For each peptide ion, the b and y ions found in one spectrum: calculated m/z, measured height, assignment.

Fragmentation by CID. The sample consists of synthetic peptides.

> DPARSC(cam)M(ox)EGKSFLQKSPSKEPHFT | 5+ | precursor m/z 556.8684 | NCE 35
  213.087:2 "b2"
  220.616:1 "b4++"
  251.126:1 "y4++"
  253.466:1 "y6+++"
  267.134:6 "y2"
  282.477:1 "y7+++"
  284.124:4 "b3"
  315.648:1 "y5++"
  343.838:1 "y9+++"
  344.148:2 "b6++"
  379.695:1 "y6++"
  383.499:1 "b10+++"
  386.536:2 "y10+++"
  404.193:3 "y3"
  412.510:2 "b11+++"
  417.665:3 "b7++"
  423.211:1 "y7++"
  429.223:1 "y11+++"
  440.225:3 "b4"
  461.532:2 "b12+++"
  466.917:4 "y12+++"
  471.738:7 "y8++"
  482.187:3 "b8++"
  501.246:23 "y4"
  510.697:33 "b9++"
  515.254:11 "y9++"
  515.940:8 "y13+++"
  527.257:5 "b5"
  541.913:48 "b14+++"
  574.745:2 "b10++"
  579.301:7 "y10++"
  584.612:4 "b15+++"
  606.656:10 "y16+++"
  643.330:100 "y11++"
  645.973:2 "b17+++"
  649.671:10 "y17+++"
  674.984:10 "b18+++"
  687.288:4 "b6"
  691.795:5 "b12++"
  698.682:9 "y18+++"
  699.872:5 "y12++"
  717.682:13 "b19+++"
  748.337:6 "b13++"
  758.383:2 "y6"
  760.696:3 "b20+++"
  773.407:1 "y13++"
  781.037:6 "y20+++"
  793.047:1 "b21+++"
  812.366:6 "b14++"
  816.923:2 "y14++"
  833.070:1 "y21+++"
  834.323:1 "b7"
  845.415:1 "y7"
  856.749:1 "y22+++"
  876.414:5 "b15++"
  887.756:1 "b23+++"
  889.100:1 "y23+++"
  909.481:1 "y16++"
  919.930:1 "b16++"
  942.468:3 "y8"
  963.366:2 "b8"
  968.456:1 "b17++"
  974.002:1 "y17++"
  1011.972:1 "b18++"
  1020.387:1 "b9"
  1029.500:1 "y9"
  1047.520:1 "y18++"
  1140.541:1 "b20++"
  1148.482:1 "b10"
  1157.595:1 "y10"
  1284.620:1 "y22++"
  1331.131:1 "b23++"
  1495.667:1 "b13"
  1623.725:1 "b14"

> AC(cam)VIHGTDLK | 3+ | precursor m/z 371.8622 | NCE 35
  147.113:3 "y1"
  188.116:1 "y3++"
  232.075:25 "b2"
  260.197:84 "y2"
  291.147:6 "b5++"
  319.658:1 "b6++"
  331.143:7 "b3"
  335.680:12 "y6++"
  375.224:1 "y3"
  392.222:13 "y7++"
  427.695:83 "b8++"
  441.756:100 "y8++"
  444.228:2 "b4"
  476.271:1 "y4"
  484.237:5 "b9++"
  521.771:24 "y9++"
  533.293:7 "y5"
  581.286:1 "b5"
  638.308:1 "b6"
  670.352:3 "y6"
  739.356:1 "b7"
  783.436:4 "y7"
  854.383:1 "b8"

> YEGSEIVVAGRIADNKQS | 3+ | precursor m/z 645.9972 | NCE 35
  234.108:2 "y2"
  293.113:67 "b2"
  296.140:1 "y5++"
  350.135:5 "b3"
  362.203:1 "y3"
  388.201:1 "y7++"
  437.167:3 "b4"
  466.251:2 "y8++"
  476.246:25 "y4"
  494.762:18 "y9++"
  530.281:21 "y10++"
  566.209:6 "b5"
  579.815:33 "y11++"
  581.299:14 "b11++"
  591.273:6 "y5"
  629.349:52 "y12++"
  662.310:6 "y6"
  673.359:3 "b13++"
  679.293:6 "b6"
  685.891:32 "y13++"
  730.873:22 "b14++"
  750.412:26 "y14++"
  775.394:12 "y7"
  778.362:7 "b7"
  787.894:2 "b15++"
  793.928:41 "y15++"
  851.942:18 "b16++"
  877.430:4 "b8"
  886.961:100 "y17++"
  915.971:4 "b17++"
  931.496:1 "y8"
  948.467:3 "b9"
  988.517:2 "y9"
  1005.489:1 "b10"
  1059.554:2 "y10"
  1158.623:1 "y11"
  1161.590:2 "b11"
  1257.691:1 "y12"
  1274.674:1 "b12"
  1345.711:1 "b13"
  1460.738:1 "b14"

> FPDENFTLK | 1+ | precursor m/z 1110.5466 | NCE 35
  360.155:3 "b3"
  361.245:4 "y3"
  489.198:9 "b4"
  508.313:13 "y4"
  603.241:35 "b5"
  622.356:32 "y5"
  750.309:28 "b6"
  751.398:100 "y6"
  851.357:18 "b7"
  866.425:81 "y7"
  963.478:23 "y8"
  964.441:48 "b8"

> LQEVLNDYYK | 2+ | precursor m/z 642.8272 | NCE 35
  242.150:26 "b2"
  310.176:5 "y2"
  351.658:1 "y5++"
  371.193:17 "b3"
  408.200:1 "y6++"
  457.735:2 "y7++"
  470.261:15 "b4"
  473.239:10 "y3"
  583.345:16 "b5"
  586.285:9 "y9++"
  588.266:10 "y4"
  697.388:3 "b6"
  702.309:43 "y5"
  812.415:6 "b7"
  815.393:46 "y6"
  914.462:35 "y7"
  975.478:34 "b8"
  1043.504:100 "y8"
  1138.542:5 "b9"
  1171.563:1 "y9"

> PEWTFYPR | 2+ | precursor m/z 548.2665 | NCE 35
  175.119:2 "y1"
  227.103:32 "b2"
  272.172:12 "y2"
  291.655:1 "y4++"
  342.179:1 "y5++"
  413.182:18 "b3"
  435.219:28 "y6++"
  435.235:28 "y3"
  499.740:1 "y7++"
  514.230:11 "b4"
  582.303:28 "y4"
  661.298:7 "b5"
  683.351:39 "y5"
  824.361:8 "b6"
  869.430:100 "y6"
  921.414:1 "b7"
  998.473:9 "y7"